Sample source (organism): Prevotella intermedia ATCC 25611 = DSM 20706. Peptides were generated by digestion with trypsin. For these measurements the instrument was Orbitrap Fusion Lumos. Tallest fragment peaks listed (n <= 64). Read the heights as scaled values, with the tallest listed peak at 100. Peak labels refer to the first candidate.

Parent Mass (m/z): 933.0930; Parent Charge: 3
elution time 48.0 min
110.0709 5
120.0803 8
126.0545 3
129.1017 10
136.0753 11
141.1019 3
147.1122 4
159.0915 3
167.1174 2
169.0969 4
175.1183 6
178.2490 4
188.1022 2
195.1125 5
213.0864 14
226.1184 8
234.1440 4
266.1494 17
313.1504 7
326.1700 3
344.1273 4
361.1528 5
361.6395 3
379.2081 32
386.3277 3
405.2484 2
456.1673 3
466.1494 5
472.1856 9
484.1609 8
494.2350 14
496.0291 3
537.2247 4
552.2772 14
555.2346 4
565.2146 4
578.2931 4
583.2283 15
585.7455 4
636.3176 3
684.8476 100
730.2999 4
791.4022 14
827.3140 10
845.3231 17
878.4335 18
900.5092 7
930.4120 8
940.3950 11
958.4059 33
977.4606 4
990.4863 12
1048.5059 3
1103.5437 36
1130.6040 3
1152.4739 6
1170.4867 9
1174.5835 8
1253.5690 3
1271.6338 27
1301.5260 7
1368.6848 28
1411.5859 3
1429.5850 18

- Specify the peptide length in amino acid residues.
  25 residues long.

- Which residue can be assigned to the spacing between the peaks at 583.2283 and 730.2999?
  Gap: 147.0716 | Match: phenylalanine (F) | Residue mass: 147.0684

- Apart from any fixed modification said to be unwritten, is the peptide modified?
  Yes, it bears carbamidomethylation on C2.

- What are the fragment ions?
    175.1183 y1 +R
  379.2081 y3 +GF
  494.2350 y4 +D
  791.4022 y7 +PSI
  878.4335 y8 +S
  1103.5437 y10 +PQ
  552.2772 y10(2+)
  1174.5835 y11 +A
  1271.6338 y12 +P
  636.3176 y12(2+)
  1368.6848 y13 +P
  684.8476 y13(2+)
  484.1609 b4
  583.2283 b5 +V
  730.2999 b6 +F
  845.3231 b7 +D
  958.4059 b8 +L
  1170.4867 b10 +PD
  585.7455 b10(2+)
  1301.5260 b11 +M
  1429.5850 b12 +Q
  466.1494 b4-H2O
  565.2146 b5-H2O
  827.3140 b7-H2O
  940.3950 b8-H2O
  1152.4739 b10-H2O
  1411.5859 b12-H2O
  456.1673 a4
  555.2346 a5
  930.4120 a8
  141.1019 int PA-CO
  167.1174 int PP-CO
  169.0969 int PA
  195.1125 int PP
  213.0864 int PD
  226.1184 int QP
  266.1494 int PPA
  313.1504 int PQS
  326.1700 int DLP
  344.1273 int PDM
  472.1856 int PDMQ
  578.2931 int PPAPQS
  110.0709 imm. H
  120.0803 imm. F

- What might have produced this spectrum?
  EC[+57.0215]GHVFDLPDMQPPAPQSPSIDGFR
Reliability: confident

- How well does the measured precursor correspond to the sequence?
  Theoretical m/z 933.0951; mass error -2.3 ppm.